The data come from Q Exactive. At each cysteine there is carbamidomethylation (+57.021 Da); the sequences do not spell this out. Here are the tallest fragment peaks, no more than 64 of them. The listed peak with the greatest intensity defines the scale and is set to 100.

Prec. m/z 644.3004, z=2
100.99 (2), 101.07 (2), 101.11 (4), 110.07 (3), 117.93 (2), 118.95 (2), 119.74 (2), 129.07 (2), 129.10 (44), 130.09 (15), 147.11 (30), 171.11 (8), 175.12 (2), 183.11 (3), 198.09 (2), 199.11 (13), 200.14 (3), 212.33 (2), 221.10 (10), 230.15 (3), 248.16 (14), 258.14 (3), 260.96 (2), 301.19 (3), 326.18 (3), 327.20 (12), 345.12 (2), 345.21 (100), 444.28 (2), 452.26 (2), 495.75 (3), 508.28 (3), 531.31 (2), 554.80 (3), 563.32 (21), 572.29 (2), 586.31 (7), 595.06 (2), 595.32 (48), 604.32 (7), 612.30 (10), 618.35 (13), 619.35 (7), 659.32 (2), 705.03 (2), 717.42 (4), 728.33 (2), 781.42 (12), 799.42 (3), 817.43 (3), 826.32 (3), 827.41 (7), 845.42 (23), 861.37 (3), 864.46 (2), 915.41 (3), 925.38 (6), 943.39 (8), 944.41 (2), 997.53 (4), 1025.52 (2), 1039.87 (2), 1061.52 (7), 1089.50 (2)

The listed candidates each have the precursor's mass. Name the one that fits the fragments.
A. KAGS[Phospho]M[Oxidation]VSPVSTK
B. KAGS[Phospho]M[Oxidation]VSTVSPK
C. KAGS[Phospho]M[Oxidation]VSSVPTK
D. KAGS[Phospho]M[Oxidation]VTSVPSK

C fits best. Matched b and y ions per candidate: 7 for A, 6 for B, 10 for C and 5 for D.

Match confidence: firm
Ion assignments: AG-CO internal (101.07) | a1 (101.11) | AG internal (129.07) | y1-H2O (129.10) | y1-NH3 (130.09) | y1 (147.11) | PT-CO internal (171.11) | b2-NH3 (183.11) | PT internal (199.11) | b2 (200.14) | y2-H2O (230.15) | y2 (248.16) | b4-H3PO4 (326.18) | y3-H2O (327.20) | y3 (345.21) | y4 (444.28) | y10-H3PO4++ (495.75) | y5 (531.31) | b6-H3PO4 (572.29) | parent-H3PO4++ (595.32) | parent-CH4SO++ (612.30) | y6 (618.35) | y6 13C (619.35) | b7-H3PO4 (659.32) | y7 (717.42) | b8-H2O (826.32) | b9-H3PO4 (845.42) | y8 (864.46) | a9 (915.41) | b9-H2O (925.38) | b9 (943.39) | b9 13C (944.41) | y11-H3PO4 (1061.52)